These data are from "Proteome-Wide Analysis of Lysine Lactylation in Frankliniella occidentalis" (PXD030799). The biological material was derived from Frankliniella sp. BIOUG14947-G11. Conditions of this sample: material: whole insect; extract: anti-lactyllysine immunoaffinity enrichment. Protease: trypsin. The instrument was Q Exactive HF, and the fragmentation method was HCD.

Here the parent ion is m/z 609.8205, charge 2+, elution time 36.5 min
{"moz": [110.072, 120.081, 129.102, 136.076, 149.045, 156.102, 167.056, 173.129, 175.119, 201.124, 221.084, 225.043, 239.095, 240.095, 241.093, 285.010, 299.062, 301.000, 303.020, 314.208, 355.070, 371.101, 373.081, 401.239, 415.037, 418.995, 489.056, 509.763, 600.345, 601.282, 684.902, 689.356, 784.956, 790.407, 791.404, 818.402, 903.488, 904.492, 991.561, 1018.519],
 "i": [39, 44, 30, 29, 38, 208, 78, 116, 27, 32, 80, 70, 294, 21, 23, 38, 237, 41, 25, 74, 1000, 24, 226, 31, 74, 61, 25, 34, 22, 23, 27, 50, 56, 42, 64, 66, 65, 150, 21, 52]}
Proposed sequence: SLK(+72.02)EDLAQSR [40%]
Measured neutral mass: 1217.626 Da
Explained peaks: a2 at 173.129, y1 at 175.119, b2 at 201.124, b3 at 401.239, y8++ at 509.763, y6 at 689.356, y7 at 818.402, y8 at 1018.519